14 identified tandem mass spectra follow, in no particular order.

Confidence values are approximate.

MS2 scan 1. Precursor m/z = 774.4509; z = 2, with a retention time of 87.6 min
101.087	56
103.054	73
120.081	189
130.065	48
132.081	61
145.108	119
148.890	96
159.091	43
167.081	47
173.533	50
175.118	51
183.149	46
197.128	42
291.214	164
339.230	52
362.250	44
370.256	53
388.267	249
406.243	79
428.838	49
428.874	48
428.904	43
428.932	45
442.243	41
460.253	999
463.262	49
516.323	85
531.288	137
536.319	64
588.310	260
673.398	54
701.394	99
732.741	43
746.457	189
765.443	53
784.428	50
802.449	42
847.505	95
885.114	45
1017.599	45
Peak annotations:
y1 175.118
y4 536.319
y6 746.457
y7 847.505
y9 1017.599
b3 460.253
b4 531.288
b5 588.310
b6 701.394
b7 802.449
b3-H2O 442.243
b7-H2O 784.428
a6 673.398
prec-H2O 2+ 765.443
imm F 120.081
tag ion 145.108
Candidate: [+144.1021]-LSDAGITPLFLTR (99%)
Calculated mass: 1546.8841 Da | Mass error: +2.0 ppm | Source protein: Collagen alpha-3(VI) chain (COL6A3, P12111)

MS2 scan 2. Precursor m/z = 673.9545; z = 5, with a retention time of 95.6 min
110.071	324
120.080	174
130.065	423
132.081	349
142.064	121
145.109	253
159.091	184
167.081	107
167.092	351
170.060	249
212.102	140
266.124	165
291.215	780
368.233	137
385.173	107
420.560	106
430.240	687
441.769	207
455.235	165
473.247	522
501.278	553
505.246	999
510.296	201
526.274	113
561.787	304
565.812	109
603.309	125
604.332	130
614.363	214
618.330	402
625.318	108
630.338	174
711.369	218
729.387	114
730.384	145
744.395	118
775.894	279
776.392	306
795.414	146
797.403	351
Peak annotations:
y1 291.215
y4 2+ 368.233
y5 2+ 441.769
y6 2+ 510.296
y11 2+ 795.414
b7 2+ 505.246
b8 2+ 561.787
b9 2+ 618.330
b10 2+ 711.369
b11 2+ 775.894
y7-H2O 2+ 565.812
y8-NH3 2+ 630.338
y10-H2O 2+ 729.387
imm H 110.071
imm F 120.080
imm W 159.091
tag ion 145.109
b11 2+ 13C 776.392
Candidate: [+144.1021]-SM[+15.9949]GGK[+144.1021]EDLIWELLNQAQEHFGK[+144.1021]DK[+144.1021] (90%)
Calculated mass: 3364.7573 Da | Mass error: -6.3 ppm | Source protein: Serotransferrin (TF, P02787)

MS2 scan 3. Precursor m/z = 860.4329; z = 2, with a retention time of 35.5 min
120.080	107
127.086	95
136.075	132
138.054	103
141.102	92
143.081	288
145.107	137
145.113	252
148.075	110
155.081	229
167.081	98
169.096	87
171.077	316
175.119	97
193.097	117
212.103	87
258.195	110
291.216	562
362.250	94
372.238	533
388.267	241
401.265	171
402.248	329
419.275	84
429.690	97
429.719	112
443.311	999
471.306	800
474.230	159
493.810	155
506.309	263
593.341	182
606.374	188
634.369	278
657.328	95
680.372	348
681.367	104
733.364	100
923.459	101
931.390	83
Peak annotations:
y1 291.216
y2 419.275
y3 506.309
y4 593.341
y5 680.372
y7 923.459
b1 258.195
b2 372.238
b3 471.306
b4 634.369
y2-H2O 401.265
y2-NH3 402.248
a3 443.311
a4 606.374
imm Y 136.075
Candidate: [+144.1021]-INVYYNESSSQK[+144.1021] (90%)
Calculated mass: 1718.8719 Da | Mass error: -12.0 ppm | Source protein: Tubulin beta-6 chain (TUBB6, Q9BUF5)

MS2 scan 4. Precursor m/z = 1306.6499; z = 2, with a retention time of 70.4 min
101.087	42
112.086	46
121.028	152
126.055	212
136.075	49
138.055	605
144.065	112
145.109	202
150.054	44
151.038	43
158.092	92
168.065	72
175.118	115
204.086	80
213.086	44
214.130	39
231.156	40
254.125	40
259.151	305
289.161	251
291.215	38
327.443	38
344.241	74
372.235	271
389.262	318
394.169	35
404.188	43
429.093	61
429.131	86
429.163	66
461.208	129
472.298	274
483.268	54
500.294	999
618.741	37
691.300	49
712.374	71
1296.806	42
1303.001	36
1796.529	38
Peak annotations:
y1 175.118
y3 289.161
y4 404.188
y5 461.208
y7 691.300
b1 259.151
b2 372.235
b3 500.294
b5 712.374
y1-NH3 158.092
y2-H2O 214.130
b3-NH3 483.268
a1 231.156
a2 344.241
a3 472.298
internal PD 213.086
imm R-NH3 112.086
imm Y 136.075
tag ion 145.109
Candidate: [+144.1021]-NLQPDTSYTVTVVPVYTEGDGGR (90%)
Calculated mass: 2611.2888 Da | Mass error: -1.3 ppm | Source protein: Collagen alpha-1(XII) chain (COL12A1, Q99715)

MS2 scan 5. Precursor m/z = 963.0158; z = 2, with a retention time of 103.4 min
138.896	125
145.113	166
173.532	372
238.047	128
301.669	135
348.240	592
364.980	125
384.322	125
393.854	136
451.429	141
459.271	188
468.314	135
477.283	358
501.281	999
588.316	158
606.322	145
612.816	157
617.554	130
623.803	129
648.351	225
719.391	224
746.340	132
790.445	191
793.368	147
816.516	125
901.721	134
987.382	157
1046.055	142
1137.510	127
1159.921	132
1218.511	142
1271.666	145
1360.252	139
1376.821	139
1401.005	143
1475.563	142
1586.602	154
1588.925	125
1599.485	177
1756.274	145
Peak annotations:
y2 348.240
y3 477.283
y4 606.322
y6 790.445
b3 501.281
b4 648.351
b5 719.391
y3-H2O 459.271
y4-H2O 588.316
Candidate: [+144.1021]-LQDFASTVEALEEGK[+144.1021] (99%)
Calculated mass: 1924.0033 Da | Mass error: +7.1 ppm | Source protein: Myosin-11 (MYH11, P35749)

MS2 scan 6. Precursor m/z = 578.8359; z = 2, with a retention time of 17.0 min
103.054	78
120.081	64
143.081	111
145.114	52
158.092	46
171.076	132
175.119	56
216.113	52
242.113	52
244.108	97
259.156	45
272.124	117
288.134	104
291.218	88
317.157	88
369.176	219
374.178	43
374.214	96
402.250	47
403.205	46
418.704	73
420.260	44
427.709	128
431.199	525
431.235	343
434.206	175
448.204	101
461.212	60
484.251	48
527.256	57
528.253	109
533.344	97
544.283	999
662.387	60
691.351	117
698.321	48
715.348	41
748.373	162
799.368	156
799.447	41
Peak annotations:
y1 291.218
y2 420.260
y3 533.344
y4 662.387
y5 799.447
b1 259.156
y2-H2O 402.250
Candidate: [+144.1021]-NVHELEK[+144.1021] (90%)
Calculated mass: 1155.6492 Da | Mass error: +7.0 ppm

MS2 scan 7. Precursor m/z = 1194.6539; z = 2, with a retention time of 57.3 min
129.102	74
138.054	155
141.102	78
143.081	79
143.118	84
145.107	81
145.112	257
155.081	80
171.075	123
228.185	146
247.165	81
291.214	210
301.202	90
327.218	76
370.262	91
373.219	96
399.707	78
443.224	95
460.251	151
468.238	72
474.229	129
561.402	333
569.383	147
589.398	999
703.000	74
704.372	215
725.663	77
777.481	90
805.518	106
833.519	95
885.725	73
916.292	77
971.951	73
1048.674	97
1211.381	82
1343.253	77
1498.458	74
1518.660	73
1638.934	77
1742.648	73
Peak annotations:
y3 373.219
y4 460.251
y6 704.372
b5 833.519
y4-NH3 443.224
a5 805.518
Candidate: [+144.1021]-TAK[+144.1021]PFPGSVNQPATPFSPTR (90%)
Calculated mass: 2387.2841 Da | Mass error: +3.8 ppm | Source protein: Synaptopodin-2 (SYNPO2, Q9UMS6)

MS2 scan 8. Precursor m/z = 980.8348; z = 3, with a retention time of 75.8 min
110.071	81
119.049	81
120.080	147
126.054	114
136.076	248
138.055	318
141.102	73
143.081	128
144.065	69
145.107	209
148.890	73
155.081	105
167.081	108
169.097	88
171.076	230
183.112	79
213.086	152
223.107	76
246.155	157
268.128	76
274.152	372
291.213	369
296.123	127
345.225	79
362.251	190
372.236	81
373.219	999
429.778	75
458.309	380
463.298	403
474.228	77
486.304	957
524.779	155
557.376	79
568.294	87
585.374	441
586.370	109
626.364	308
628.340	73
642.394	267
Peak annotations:
y1 291.213
y2 362.251
y3 463.298
y4 626.364
y8 2+ 524.779
y9 2+ 568.294
b1 274.152
b2 373.219
b3 486.304
b4 585.374
b5 642.394
a1 246.155
a2 345.225
a3 458.309
a4 557.376
internal GP 155.081
internal PD 213.086
imm H 110.071
imm Y 136.076
Candidate: [+144.1021]-EVIVGPDTTSYSLADLSPSTHYTAK[+144.1021] (90%)
Calculated mass: 2939.5008 Da | Mass error: -6.2 ppm | Source protein: Tenascin (TNC, P24821)

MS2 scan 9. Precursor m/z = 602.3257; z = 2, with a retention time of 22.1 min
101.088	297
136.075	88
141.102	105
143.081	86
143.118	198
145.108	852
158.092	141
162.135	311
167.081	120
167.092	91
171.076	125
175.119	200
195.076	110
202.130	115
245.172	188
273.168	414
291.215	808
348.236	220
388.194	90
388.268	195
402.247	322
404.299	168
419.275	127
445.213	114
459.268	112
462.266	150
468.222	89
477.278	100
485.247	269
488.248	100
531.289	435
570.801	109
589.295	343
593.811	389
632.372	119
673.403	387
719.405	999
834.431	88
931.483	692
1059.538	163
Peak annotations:
y1 175.119
y4 462.266
y6 632.372
y7 719.405
y8 834.431
y9 931.483
b1 273.168
b3 485.247
y1-NH3 158.092
b3-NH3 468.222
a1 245.172
prec-NH3 2+ 593.811
tag ion 145.108
Candidate: [+144.1021]-QPDSGISSIR (99%)
Calculated mass: 1202.6377 Da | Mass error: -0.7 ppm | Source protein: Dolichyl-diphosphooligosaccharide--protein glycosyltransferase subunit 1 (RPN1, P04843)

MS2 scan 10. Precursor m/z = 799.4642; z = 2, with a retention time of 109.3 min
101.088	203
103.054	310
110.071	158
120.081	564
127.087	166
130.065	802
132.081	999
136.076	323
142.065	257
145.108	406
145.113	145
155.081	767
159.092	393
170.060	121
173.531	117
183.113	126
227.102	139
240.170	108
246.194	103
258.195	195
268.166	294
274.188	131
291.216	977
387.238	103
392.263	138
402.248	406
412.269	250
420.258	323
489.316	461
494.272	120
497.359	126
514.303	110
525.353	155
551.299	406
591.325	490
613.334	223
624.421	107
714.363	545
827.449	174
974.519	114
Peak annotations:
y1 291.216
y2 420.258
y3 551.299
y4 714.363
y5 827.449
y6 974.519
b1 258.195
b3 412.269
b4 525.353
b5 624.421
y1-NH3 274.188
y2-H2O 402.248
a4 497.359
internal PG-CO 127.087
internal PG 155.081
internal PGL 268.166
internal PGLVF 514.303
imm F 120.081
imm Y 136.076
tag ion 145.108
Candidate: [+144.1021]-LPGLVFLYMEK[+144.1021] (99%)
Calculated mass: 1596.9193 Da | Mass error: -3.4 ppm | Source protein: Prolargin (PRELP, P51888)

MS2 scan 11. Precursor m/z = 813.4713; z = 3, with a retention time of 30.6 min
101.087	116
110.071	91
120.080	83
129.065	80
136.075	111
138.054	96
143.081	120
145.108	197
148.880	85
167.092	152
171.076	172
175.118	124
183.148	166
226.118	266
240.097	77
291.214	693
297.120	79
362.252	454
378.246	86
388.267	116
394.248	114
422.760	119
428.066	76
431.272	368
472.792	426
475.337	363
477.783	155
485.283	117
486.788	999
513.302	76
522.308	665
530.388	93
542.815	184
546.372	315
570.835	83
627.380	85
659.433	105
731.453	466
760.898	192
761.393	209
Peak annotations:
y1 291.214
y2 362.252
y3 475.337
y4 546.372
y6 731.453
y9 2+ 542.815
b2 530.388
b3 659.433
b4 2+ 394.248
b5 2+ 422.760
b6 2+ 486.788
b7 2+ 522.308
b8 2+ 570.835
b9 2+ 627.380
b6-H2O 2+ 477.783
b7-H2O 2+ 513.302
internal PQ 226.118
tag ion 145.108
Candidate: [+144.1021]-LK[+144.1021]EQGQAPITPQQGQALAK[+144.1021] (99%)
Calculated mass: 2437.4018 Da | Mass error: -4.0 ppm | Source protein: Rho-related GTP-binding protein RhoG (RHOG, P84095)

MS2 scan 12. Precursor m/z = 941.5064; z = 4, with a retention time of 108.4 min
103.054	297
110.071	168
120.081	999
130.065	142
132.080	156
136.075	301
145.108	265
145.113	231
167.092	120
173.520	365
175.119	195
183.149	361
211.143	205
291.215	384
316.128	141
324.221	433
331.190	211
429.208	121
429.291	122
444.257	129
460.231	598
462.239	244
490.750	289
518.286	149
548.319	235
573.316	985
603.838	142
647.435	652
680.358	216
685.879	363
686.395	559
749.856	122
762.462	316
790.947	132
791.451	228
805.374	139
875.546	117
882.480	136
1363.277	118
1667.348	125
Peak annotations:
y1 175.119
y4 647.435
y4 2+ 324.221
y5 762.462
y6 875.546
y8 2+ 548.319
y10 2+ 685.879
y12 2+ 790.947
b1 331.190
b2 460.231
b3 573.316
b4 686.395
y9-NH3 2+ 603.838
internal PI-CO 183.149
internal PI 211.143
internal QGYI 462.239
imm F 120.081
imm Y 136.075
tag ion 145.108
y12 2+ 13C 791.451
Candidate: [+144.1021]-WELLQQM[+15.9949]NVGTRPINLEPIFQGYIDSLK[+144.1021]R (90%)
Calculated mass: 3762.0171 Da | Mass error: -5.5 ppm | Source protein: Keratin, type II cytoskeletal 2 epidermal (KRT2, P35908)

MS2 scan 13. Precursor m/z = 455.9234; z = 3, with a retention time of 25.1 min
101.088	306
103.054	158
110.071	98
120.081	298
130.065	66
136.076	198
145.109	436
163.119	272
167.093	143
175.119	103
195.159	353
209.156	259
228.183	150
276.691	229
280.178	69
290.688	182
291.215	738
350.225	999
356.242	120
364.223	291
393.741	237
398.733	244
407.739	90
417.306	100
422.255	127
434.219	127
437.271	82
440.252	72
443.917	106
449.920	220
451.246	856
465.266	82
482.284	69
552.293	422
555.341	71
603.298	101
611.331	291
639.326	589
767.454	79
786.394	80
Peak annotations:
y1 291.215
y2 451.246
y3 552.293
y4 639.326
y5 786.394
b1 417.306
b1 2+ 209.156
b2 2+ 290.688
b3 2+ 364.223
b4 2+ 407.739
y2-NH3 434.219
b4-H2O 2+ 398.733
prec-H2O 3+ 449.920
imm F 120.081
imm Y 136.076
tag ion 145.109
Candidate: [+144.1021]-K[+144.1021]YFSTC[+57.0215]K[+144.1021] (99%)
Calculated mass: 1364.7488 Da | Mass error: -0.3 ppm | Source protein: Periostin (POSTN, Q15063)

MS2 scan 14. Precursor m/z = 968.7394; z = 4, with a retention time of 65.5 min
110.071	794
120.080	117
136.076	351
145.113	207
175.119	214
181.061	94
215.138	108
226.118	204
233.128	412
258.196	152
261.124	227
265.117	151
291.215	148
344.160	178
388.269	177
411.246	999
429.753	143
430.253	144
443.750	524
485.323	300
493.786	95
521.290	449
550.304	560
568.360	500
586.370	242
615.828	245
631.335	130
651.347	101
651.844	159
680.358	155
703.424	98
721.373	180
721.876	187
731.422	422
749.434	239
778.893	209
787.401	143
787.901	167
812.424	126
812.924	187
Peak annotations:
y1 175.119
y3 411.246
y7 2+ 521.290
y16 3+ 680.358
b1 258.196
b3 485.323
b4 586.370
b5 749.434
b6 2+ 443.750
b8 2+ 550.304
b9 2+ 615.828
b10 2+ 651.347
b13 2+ 787.401
b4-H2O 568.360
b5-H2O 731.422
b12-H2O 2+ 721.373
b12-NH3 2+ 721.876
b13-NH3 2+ 778.893
internal TI 215.138
internal PQ 226.118
internal PY-CO 233.128
internal PY 261.124
internal TY 265.117
internal AGTN 344.160
internal GK[+144.1021]WD 631.335
imm H 110.071
imm Y 136.076
b10 2+ 13C 651.844
b13 2+ 13C 787.901
Candidate: [+144.1021]-IVQTYHVNMAGTNPYTTITPQEINGK[+144.1021]WDHVR (90%)
Calculated mass: 3870.9719 Da | Mass error: -11.2 ppm | Source protein: Alpha-actinin-1 (ACTN1, P12814)

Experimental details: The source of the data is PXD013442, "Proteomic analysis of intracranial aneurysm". The specimen is from Homo sapiens. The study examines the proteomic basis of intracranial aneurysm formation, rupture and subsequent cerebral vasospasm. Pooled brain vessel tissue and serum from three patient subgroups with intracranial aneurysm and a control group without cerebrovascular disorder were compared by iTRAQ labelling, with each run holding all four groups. Pooled tissue disrupted in liquid nitrogen, lysed in 0.5% SDS/100 mM TEAB, BCA assay; serum pooled and depleted with MARS-14 column; iTRAQ labelling; LC-MS/MS on LTQ Orbitrap. The sample: material: brain vessel tissue; groups in itraq mix: control and three intracranial aneurysm subgroups (pooled). Peptides were produced with trypsin as the protease. Run on LTQ Orbitrap, fragmented with HCD.